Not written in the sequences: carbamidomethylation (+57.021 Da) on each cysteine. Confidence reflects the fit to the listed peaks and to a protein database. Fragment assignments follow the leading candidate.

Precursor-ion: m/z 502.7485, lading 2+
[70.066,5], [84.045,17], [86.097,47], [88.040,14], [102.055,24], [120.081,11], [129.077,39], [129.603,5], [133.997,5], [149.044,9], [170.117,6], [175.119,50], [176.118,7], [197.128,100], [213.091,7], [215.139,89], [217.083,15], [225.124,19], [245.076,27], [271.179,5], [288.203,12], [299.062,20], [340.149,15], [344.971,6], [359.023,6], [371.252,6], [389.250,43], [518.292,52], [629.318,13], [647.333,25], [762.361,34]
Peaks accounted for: y1 +R = 175.119; y2 +I = 288.203; y3 +T = 389.250; y4 +E = 518.292; y5 +E = 647.333; y6 +D = 762.361; y2-NH3 = 271.179; y5-H2O = 629.318; b2-H2O = 225.124; b3-H2O = 340.149; a1 = 102.055; a2 = 215.139; DE-CO internal = 217.083; DE internal = 245.076; Imm-E-H2O = 84.045; Imm-L/I = 86.097; Imm-D = 88.040
Best hit: EIDEETIR 99%
Mods: none; Formula: C41H69N11O18; Theoretical neutral mass: 1003.4822 Da; Intensity explained: 69%; Cleavages seen: 6 of 7; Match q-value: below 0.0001; Taxon: Streptococcus pneumoniae; Measured neutral mass: 1003.482 Da

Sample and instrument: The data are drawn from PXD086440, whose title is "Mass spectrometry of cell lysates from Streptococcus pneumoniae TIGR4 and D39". The study covers Streptococcus pneumoniae TIGR4 and Streptococcus pneumoniae D39. Experimental condition: strain: D39; genotype: wild type; material: cell lysate; extract: size-exclusion fractions 4-5, >10 kDa, SDS-PAGE band. Protease: trypsin. MS instrument: Q Exactive HF.